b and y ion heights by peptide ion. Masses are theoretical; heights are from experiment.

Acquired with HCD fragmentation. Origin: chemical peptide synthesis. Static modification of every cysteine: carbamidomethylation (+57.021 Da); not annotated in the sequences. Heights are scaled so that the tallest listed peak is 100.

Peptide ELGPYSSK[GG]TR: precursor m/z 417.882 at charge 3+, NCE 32
175.119 13 y1
243.134 3 b2
259.656 2 y3++
276.167 39 y2
303.172 7 y4++
346.688 7 y5++
428.220 4 y6++
476.746 25 y7++
505.257 8 y8++
518.305 26 y3
605.337 53 y4
692.369 100 y5
855.432 51 y6
952.485 1 y7

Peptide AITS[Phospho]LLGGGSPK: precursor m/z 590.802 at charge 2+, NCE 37
147.113 33 y1
185.128 35 b2
244.166 65 y2
286.176 4 b3
331.198 13 y3
388.219 5 y4
445.241 19 y5
502.262 100 y6
615.346 72 y7
728.430 14 y8
736.364 3 b7
895.428 5 y9

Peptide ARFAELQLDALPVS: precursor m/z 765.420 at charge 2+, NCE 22
302.171 100 y3
415.255 6 y4
522.777 4 b9++
558.296 17 b10++
575.294 1 b5
614.838 14 b11++
663.364 11 b12++
688.378 2 b6
712.898 6 b13++
816.436 2 b7
929.520 3 b8
1044.547 3 b9
1115.584 10 b10
1228.668 67 b11

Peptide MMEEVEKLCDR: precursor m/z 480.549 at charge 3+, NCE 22
175.119 2 y1
263.088 12 b2
346.181 1 y5++
392.131 2 b3
410.703 3 y6++
450.177 3 y3
460.237 7 y7++
524.758 15 y8++
563.261 4 y4
589.280 98 y9++
654.800 100 y10++
691.356 2 y5
820.398 3 y6
919.467 2 y7